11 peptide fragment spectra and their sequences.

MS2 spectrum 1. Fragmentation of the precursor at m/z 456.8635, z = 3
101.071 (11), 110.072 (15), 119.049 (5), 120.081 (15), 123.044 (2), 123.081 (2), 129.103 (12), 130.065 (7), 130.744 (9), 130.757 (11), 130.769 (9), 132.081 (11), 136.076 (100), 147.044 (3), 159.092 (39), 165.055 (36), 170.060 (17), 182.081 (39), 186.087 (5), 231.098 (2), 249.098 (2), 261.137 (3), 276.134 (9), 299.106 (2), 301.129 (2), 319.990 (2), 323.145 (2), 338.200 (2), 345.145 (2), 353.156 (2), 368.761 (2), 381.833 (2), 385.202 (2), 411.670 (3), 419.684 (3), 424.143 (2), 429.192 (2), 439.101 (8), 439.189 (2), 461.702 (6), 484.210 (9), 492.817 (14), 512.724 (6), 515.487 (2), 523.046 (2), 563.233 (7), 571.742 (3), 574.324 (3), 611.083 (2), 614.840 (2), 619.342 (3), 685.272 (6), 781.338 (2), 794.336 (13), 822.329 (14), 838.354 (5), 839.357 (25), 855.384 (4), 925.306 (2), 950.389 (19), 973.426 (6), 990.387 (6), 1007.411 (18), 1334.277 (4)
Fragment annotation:
101.07	immonium Q
110.07	immonium H
136.08	immonium Y
159.09	immonium W
182.08	y1
186.09	int(QG)
301.13	int(HY)
323.15	int(HQG)
345.15	y2
353.16	int(SQH)
411.67	b6-NH3²⁺
484.21	b7²⁺
512.72	b8²⁺
685.27	b5-NH3
822.33	b6-NH3
839.36	b6
950.39	b7-NH3
1007.41	b8-NH3
Likeliest peptide: WSQHYHQGYY, probable
Error: +0.2 ppm

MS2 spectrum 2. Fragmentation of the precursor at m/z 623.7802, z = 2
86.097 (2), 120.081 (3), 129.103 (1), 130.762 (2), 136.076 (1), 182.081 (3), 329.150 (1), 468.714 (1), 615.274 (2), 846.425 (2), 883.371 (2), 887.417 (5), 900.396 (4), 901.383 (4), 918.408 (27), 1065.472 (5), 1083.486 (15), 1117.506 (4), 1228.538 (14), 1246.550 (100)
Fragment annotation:
120.08	immonium F
136.08	immonium Y
182.08	y1
329.15	y2
887.42	y6
900.40	b7-H2O
901.38	b7-NH3
918.41	b7
1065.47	b8
1117.51	y8
1246.55	precursor
Likeliest peptide: ETERRMDFY, secure
Error: +0.8 ppm
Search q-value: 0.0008

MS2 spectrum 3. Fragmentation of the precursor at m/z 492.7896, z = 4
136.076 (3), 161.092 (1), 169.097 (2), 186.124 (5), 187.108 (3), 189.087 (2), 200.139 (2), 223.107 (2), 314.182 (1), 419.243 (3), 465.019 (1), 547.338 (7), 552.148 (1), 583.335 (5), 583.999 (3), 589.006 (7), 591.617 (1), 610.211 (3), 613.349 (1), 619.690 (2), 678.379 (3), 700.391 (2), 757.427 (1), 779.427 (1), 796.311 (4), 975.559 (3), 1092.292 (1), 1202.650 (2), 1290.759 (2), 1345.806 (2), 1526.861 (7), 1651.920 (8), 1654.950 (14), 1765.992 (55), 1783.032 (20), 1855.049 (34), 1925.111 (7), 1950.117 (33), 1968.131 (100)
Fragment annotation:
136.08	immonium Y
169.10	b2-NH3
186.12	b2
314.18	b3
419.24	y3
547.34	y4
678.38	y5
779.43	y6
1290.76	b11
1526.86	y12
1654.95	y13
1765.99	y14-NH3
1783.03	y14
1968.13	precursor
Likeliest peptide: GKQKKTRKYATMKRML, probable
Error: +0.4 ppm
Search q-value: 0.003

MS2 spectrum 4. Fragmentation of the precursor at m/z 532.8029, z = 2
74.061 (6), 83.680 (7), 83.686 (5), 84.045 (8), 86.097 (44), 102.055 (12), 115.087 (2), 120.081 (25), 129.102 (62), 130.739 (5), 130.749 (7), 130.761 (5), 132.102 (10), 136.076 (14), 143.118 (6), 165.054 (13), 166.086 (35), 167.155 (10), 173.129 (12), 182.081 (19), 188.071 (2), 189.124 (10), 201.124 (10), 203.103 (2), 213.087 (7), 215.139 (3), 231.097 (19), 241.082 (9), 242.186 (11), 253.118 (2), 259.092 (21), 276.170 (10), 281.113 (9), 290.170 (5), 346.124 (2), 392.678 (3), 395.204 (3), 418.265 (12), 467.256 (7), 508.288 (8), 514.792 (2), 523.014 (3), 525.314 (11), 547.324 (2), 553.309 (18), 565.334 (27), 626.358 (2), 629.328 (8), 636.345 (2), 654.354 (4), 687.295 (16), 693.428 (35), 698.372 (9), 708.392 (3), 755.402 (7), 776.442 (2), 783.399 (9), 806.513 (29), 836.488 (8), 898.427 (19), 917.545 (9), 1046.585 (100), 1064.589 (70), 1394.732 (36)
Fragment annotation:
74.06	immonium T
84.05	immonium E-H2O
86.10	immonium L/I
102.06	a1
120.08	immonium F
132.10	y1
189.12	y2
201.12	y4-NH3²⁺
231.10	a2
241.08	b2-H2O
259.09	b2
290.17	y3
418.27	y4
467.26	b8²⁺
547.32	y5-H2O
565.33	y5
629.33	b5-H2O
693.43	y6
806.51	y7
917.55	y8-H2O
Likeliest peptide: EELKFKTGL, secure
Error: -0.1 ppm
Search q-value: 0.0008

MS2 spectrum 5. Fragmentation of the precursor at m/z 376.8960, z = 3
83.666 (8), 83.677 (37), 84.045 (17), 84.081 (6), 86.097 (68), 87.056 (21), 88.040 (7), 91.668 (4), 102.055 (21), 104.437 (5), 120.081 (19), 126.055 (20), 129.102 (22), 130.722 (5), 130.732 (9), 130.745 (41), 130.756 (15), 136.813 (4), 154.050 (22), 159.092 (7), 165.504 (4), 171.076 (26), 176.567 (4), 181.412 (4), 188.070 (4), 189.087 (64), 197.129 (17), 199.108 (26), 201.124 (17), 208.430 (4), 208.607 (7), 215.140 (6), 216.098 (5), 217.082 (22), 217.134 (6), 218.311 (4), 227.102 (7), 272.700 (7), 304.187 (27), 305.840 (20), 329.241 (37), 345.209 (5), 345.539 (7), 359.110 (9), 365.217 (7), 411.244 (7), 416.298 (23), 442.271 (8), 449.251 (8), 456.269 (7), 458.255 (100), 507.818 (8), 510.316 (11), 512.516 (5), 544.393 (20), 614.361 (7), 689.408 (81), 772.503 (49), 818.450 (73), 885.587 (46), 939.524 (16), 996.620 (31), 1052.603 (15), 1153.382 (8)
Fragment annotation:
84.05	immonium E-H2O
84.08	immonium K-NH3
86.10	immonium L/I
87.06	a1
88.04	immonium D
102.06	immonium E
216.10	a2
272.70	y4²⁺
329.24	y5²⁺
416.30	y3
507.82	y8²⁺
544.39	y4
772.50	y6
885.59	y7
996.62	y8-H2O
Likeliest peptide: NELDIKKRL, secure
Error: -0.1 ppm
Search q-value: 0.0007

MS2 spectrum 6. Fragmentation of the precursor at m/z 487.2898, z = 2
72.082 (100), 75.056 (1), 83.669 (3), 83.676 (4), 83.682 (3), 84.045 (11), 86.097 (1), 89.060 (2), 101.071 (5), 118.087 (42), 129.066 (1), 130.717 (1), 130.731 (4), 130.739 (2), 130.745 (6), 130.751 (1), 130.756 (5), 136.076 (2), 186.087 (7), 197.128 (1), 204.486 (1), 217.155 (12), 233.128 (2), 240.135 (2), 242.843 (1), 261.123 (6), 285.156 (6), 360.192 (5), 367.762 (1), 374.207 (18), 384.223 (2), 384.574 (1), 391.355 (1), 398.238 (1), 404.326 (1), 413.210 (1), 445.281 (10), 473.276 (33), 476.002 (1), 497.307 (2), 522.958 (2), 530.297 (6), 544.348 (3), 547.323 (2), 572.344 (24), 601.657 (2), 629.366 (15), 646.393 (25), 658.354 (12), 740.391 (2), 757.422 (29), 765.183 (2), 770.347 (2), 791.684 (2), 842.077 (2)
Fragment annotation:
72.08	immonium V
84.05	immonium Q-NH3
86.10	immonium L/I
101.07	immonium Q
118.09	y1
136.08	immonium Y
186.09	int(GQ)
197.13	b2
217.16	y2
233.13	int(PY-CO)
261.12	int(PY)
285.16	int(VGQ)
360.19	b3
374.21	int(PYL)
384.22	y4-H2O
398.24	int(LVGQ)
445.28	a4
473.28	b4
530.30	int(PYLVG)
544.35	a5
572.34	b5
629.37	b6
658.35	int(PYLVGQ)
740.39	b7-NH3
757.42	b7
Likeliest peptide: VPYLVGQVV, secure
Error: +0.6 ppm
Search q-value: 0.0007

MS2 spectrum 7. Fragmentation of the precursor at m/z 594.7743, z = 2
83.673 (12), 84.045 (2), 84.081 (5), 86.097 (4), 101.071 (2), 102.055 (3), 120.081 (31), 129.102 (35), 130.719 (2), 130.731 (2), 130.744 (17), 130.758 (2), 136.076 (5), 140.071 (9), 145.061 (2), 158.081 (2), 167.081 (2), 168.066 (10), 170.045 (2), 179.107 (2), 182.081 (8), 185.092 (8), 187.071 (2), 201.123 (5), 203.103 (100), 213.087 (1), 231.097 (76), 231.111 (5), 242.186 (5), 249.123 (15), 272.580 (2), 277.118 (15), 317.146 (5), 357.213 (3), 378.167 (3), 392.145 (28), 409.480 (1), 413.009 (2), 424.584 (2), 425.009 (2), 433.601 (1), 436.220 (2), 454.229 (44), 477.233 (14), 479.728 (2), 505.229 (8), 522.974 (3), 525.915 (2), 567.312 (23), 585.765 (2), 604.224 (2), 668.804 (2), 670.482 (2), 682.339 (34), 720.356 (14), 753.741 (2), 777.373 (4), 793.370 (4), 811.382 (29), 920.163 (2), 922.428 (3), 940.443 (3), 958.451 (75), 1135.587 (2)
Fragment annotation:
84.05	immonium E-H2O
84.08	immonium K-NH3
86.10	immonium L/I
102.06	immonium E
120.08	immonium F
136.08	immonium Y
145.06	int(SG)
182.08	y1
203.10	a2
213.09	b2-H2O
231.10	b2
242.19	int(IK)
249.12	int(EF-CO)
277.12	int(EF)
357.21	int(DIK)
378.17	b3
392.15	int(FED)
436.22	y4-H2O
454.23	y4
479.73	y8²⁺
505.23	int(FEDI)
567.31	y5
585.77	precursor-H2O²⁺
604.22	b5-H2O
682.34	y6
793.37	y7-H2O
811.38	y7
940.44	y8-H2O
958.45	y8
Likeliest peptide: TEFEDIKSGY, secure
Error: -0.5 ppm
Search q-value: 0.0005

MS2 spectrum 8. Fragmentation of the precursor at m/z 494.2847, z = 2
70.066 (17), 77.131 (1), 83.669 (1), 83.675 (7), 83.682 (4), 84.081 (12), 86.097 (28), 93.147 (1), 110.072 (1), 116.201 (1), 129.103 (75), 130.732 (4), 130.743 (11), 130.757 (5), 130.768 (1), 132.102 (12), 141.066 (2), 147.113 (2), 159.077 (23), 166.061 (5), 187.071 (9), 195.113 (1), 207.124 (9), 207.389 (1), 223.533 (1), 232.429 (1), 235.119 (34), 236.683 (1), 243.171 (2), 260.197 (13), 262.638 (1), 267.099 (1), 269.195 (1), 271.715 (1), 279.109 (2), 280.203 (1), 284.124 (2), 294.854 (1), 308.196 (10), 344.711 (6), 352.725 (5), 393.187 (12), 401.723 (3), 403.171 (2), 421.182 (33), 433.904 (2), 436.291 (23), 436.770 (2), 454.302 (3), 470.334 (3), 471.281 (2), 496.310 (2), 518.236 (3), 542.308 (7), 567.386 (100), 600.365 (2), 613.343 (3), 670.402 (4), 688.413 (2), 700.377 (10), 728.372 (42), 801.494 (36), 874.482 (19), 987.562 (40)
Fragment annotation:
70.07	immonium P
84.08	immonium K-NH3
86.10	immonium L/I
110.07	immonium H
132.10	y1
159.08	a2
187.07	b2
195.11	int(PP)
207.12	int(PH-CO)
235.12	int(PH)
243.17	y2-NH3
260.20	y2
284.12	b3
308.20	int(PPL)
352.73	y6²⁺
393.19	a4
403.17	b4-H2O
421.18	b4
436.29	int(PPLK)
436.77	y8²⁺
470.33	y4
518.24	b5
542.31	int(PHPPL)
567.39	y5
670.40	int(PHPPLK)
700.38	a7
728.37	b7
801.49	y7
987.56	precursor
Likeliest peptide: DAPHPPLKI, secure
Error: -0.1 ppm
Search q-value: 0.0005

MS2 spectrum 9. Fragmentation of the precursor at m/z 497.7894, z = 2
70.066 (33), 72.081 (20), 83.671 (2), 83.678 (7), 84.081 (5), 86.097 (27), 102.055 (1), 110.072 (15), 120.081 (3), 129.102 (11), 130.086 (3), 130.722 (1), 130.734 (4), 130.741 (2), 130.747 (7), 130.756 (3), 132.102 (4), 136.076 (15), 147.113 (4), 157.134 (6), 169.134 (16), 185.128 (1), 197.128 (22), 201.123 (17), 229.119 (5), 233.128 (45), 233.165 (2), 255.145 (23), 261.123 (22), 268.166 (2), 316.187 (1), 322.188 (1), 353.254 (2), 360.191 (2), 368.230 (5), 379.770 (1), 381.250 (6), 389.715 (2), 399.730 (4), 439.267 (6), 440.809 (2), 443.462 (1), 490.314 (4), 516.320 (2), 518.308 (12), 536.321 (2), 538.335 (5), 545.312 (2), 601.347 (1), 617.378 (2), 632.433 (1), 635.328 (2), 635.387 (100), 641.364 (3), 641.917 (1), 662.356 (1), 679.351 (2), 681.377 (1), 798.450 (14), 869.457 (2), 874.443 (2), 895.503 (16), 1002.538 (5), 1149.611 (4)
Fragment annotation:
70.07	immonium P
72.08	immonium V
86.10	immonium L/I
110.07	immonium H
136.08	immonium Y
157.13	int(AL-CO)
169.13	a2
185.13	int(AL)
197.13	b2
233.13	int(PY-CO)
255.15	y2
261.12	int(PY)
268.17	int(PVA)
322.19	int(ALH)
360.19	b3
368.23	y3
381.25	int(PVAL)
399.73	y7²⁺
439.27	y4
518.31	int(PVALH)
538.34	y5
635.39	y6
641.36	int(PYPVAL)
798.45	y7
895.50	y8
Likeliest peptide: VPYPVALHV, secure
Error: -0.5 ppm
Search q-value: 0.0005

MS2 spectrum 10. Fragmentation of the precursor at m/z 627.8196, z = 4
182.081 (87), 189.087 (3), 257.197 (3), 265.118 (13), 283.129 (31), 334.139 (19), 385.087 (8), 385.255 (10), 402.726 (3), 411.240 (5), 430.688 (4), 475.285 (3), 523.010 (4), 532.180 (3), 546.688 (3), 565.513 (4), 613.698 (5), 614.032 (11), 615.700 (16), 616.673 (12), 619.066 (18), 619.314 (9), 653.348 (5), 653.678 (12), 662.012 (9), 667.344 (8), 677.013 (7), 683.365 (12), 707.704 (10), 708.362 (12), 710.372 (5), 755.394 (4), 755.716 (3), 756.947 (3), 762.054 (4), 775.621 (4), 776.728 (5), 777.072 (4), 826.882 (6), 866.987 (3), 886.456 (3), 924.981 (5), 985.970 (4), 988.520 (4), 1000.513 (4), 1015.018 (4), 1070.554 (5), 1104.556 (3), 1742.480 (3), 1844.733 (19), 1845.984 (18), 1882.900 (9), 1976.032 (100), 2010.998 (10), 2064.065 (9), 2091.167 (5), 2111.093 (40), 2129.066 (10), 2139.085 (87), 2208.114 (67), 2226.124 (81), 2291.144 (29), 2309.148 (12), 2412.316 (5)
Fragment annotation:
182.08	y1
189.09	int(ST)
257.20	b2
265.12	y2-H2O
283.13	y2
402.73	b7-NH3²⁺
411.24	b7²⁺
475.29	b8²⁺
988.52	b16²⁺
1104.56	b18-H2O²⁺
1976.03	b16
2111.09	a17
2139.09	b17
2208.11	b18-H2O
2226.12	b18
2309.15	b19-H2O
Likeliest peptide: KKGQHNKKFKSKEYDEYSTY, probable
Error: +1.9 ppm
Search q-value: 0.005

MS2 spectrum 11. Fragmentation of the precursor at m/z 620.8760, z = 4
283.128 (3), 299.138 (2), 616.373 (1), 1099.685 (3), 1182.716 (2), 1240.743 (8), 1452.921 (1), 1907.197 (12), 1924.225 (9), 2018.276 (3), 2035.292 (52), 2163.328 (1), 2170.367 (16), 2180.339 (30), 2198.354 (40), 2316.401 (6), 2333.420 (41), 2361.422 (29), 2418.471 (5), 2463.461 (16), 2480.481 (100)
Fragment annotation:
283.13	y2
616.37	precursor-H2O⁴⁺
1099.69	b19²⁺
1240.74	precursor²⁺
1452.92	b13
1907.20	b17
2018.28	b18-NH3
2035.29	b18
2170.37	a19
2180.34	b19-H2O
2198.35	b19
2333.42	a20
2361.42	b20
2480.48	precursor
Likeliest peptide: GRVRTKTVKKAARVIIEKYYT, probable
Error: -0.1 ppm
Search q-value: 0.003

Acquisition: Sample: Homo sapiens. There was no protease digestion in this experiment. Data acquired on Q Exactive HF.